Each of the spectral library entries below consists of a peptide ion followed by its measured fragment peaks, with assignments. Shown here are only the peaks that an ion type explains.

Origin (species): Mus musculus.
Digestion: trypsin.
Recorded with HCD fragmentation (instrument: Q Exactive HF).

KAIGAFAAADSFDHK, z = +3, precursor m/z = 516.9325
120.08 (10000) = imm F, 129.10 (8864) = y1-H2O, 588.35 (7137) = b6, 659.39 (7008) = b7, 110.07 (6340) = imm H, 284.17 (5936) = y2
748.33 (5910) = y6, 819.37 (5732) = y7, 147.11 (5684) = y1, 441.28 (4553) = b5, 633.30 (4168) = y5, 890.40 (3835) = y8
730.43 (3813) = b8, 130.09 (3253) = y1-NH3, 115.09 (2244) = int(AA-CO), 266.16 (2123) = y2-H2O, 242.15 (2061) = int(AIG), 961.43 (1802) = y9
143.08 (1632) = int(AA), 399.20 (1499) = y3, 546.27 (1461) = y4, 330.20 (1249) = b7^2+, 374.67 (1249) = y6^2+, 347.17 (1237) = int(GAFA)
801.36 (1196) = y7-H2O, 187.07 (1173) = int(AD), 317.15 (1153) = y5^2+, 410.19 (1078) = y7^2+, 200.14 (1070) = b2, 159.08 (1066) = int(AD-CO)
730.31 (1056) = y6-H2O, 615.30 (1049) = y5-H2O, 445.71 (959) = y8^2+, 642.37 (827) = b7-NH3
Reliability: very high

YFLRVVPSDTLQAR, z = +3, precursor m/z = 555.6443
136.08 (10000) = imm Y, 887.46 (8306) = y8, 778.46 (8115) = b6, 588.35 (5293) = y5, 679.39 (5278) = b5, 790.41 (5127) = y7
120.08 (4258) = imm F, 677.89 (4114) = y12^2+, 374.21 (4009) = y3, 703.38 (3674) = y6, 283.14 (3584) = a2, 750.47 (3083) = a6
487.30 (3057) = y4, 444.23 (2893) = y8^2+, 580.33 (2688) = b4, 869.45 (2083) = y8-H2O, 1077.58 (1683) = b9, 290.67 (1652) = b4^2+
668.89 (1619) = y12-H2O^2+, 175.12 (1428) = y1, 870.44 (1400) = y8-NH3, 185.09 (1057) = int(PS), 300.12 (996) = int(PSD), 246.16 (977) = y2
742.92 (963) = y13-NH3^2+, 311.14 (899) = b2, 340.20 (879) = b5^2+, 742.43 (864) = y13-H2O^2+, 101.07 (859) = imm Q, 157.10 (851) = int(PS-CO)
621.35 (798) = y11^2+
Reliability: very high

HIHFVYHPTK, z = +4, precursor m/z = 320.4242
110.07 (10000) = imm H, 120.08 (6294) = imm F, 173.11 (3479) = y3^2+, 370.20 (2632) = b3-H2O, 147.11 (2544) = y1, 136.08 (2048) = imm Y
129.10 (1794) = y1-H2O, 345.21 (1791) = y3, 248.16 (1671) = y2, 130.09 (1312) = y1-NH3, 194.61 (966) = b3^2+, 388.21 (914) = b3
219.15 (907) = int(FV-CO), 634.35 (844) = b5, 251.15 (834) = b2, 223.16 (759) = a2, 171.11 (662) = int(PT-CO), 535.28 (621) = b4
268.14 (598) = b4^2+, 199.11 (562) = int(PT), 645.34 (559) = y5, 317.68 (497) = b5^2+, 230.15 (459) = y2-H2O, 273.14 (449) = int(YH-CO)
323.17 (442) = y5^2+, 797.41 (434) = b6, 235.12 (427) = int(HP), 247.14 (386) = int(FV), 301.13 (385) = int(YH), 327.20 (200) = y3-H2O
384.20 (197) = int(HFV), 372.71 (189) = y6^2+, 606.35 (171) = a5, 312.16 (151) = b7^3+
Reliability: very high

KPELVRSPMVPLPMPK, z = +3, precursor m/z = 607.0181
244.17 (10000) = y2, 845.97 (5464) = y15^2+, 129.10 (4814) = y1-H2O, 674.40 (3445) = b12^2+, 147.11 (2927) = y1, 226.16 (2695) = b2
569.33 (2200) = b10^2+, 601.35 (1731) = precursor-NH3^3+, 682.40 (1724) = y6, 472.26 (1678) = y4, 1009.55 (1554) = y9, 130.09 (1398) = y1-NH3
797.45 (1274) = y14^2+, 617.86 (1262) = b11^2+, 1137.64 (1175) = b10, 722.93 (1117) = b13^2+, 788.45 (1075) = b14^2+, 102.06 (964) = imm E
665.88 (886) = b12-NH3^2+, 211.14 (867) = int(PL), 505.28 (836) = y9^2+, 101.11 (759) = a1, 732.93 (681) = y13^2+, 439.24 (671) = int(PLPM)
564.32 (660) = y15^3+, 183.15 (657) = int(PL-CO), 104.05 (626) = imm M, 1347.78 (536) = b12, 209.13 (510) = b2-NH3
Reliability: very high

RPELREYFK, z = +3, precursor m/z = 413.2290
129.10 (10000) = y1-H2O, 120.08 (7170) = imm F, 130.09 (7064) = y1-NH3, 147.11 (6422) = y1, 136.08 (6367) = imm Y, 472.75 (5270) = b7^2+
391.22 (4818) = b6^2+, 546.29 (3386) = b8^2+, 428.24 (2298) = y6^2+, 383.20 (1968) = b3, 254.16 (1254) = b2, 541.29 (968) = y8^2+
102.06 (915) = imm E, 326.70 (893) = b5^2+, 407.55 (690) = precursor-NH3^3+, 112.09 (557) = imm R-NH3, 562.30 (539) = int(LREY), 382.71 (525) = b6-NH3^2+
294.18 (521) = y2
Reliability: very high